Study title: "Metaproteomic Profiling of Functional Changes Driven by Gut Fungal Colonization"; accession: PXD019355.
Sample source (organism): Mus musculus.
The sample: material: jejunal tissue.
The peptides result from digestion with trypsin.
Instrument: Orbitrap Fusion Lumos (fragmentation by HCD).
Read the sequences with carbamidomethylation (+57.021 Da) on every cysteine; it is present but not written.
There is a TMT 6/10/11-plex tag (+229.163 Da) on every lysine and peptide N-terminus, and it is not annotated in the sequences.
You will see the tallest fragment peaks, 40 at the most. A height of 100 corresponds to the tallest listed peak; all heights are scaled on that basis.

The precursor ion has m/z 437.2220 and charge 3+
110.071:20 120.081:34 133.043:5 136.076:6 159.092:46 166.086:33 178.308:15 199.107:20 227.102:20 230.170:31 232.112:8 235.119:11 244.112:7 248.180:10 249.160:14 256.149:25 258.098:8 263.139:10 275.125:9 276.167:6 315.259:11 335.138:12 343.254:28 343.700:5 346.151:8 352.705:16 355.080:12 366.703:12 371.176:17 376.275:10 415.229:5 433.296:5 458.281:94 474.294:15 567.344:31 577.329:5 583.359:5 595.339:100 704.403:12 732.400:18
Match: LDHHPEWF (0.99)
PTMs: only the fixed ones | Formula: C60[13C]4H85N14[15N]O15 | Monoisotopic mass: 1308.6454 Da | Mass error: -0.9 ppm | Matched intensity: 71% | Observed mass: 1308.644 Da | Peptide ends: one end was not made by the enzyme | Residues whose order the peaks leave open: E6-W7
Interpreted peaks:
- H immonium, 110.071
- F immonium, 120.081
- W immonium, 159.092
- y1+, 166.086
- internal PE-CO, 199.107
- internal PE, 227.102
- tag ion, 230.170
- internal HP, 235.119
- internal HH, 275.125
- a1+, 315.259
- b1+, 343.254
- b4++, 366.703
- b5++, 415.229
- b2+, 458.281
- a3+, 567.344
- b3-H2O+, 577.329
- b3+, 595.339
- a4+, 704.403
- b4+, 732.400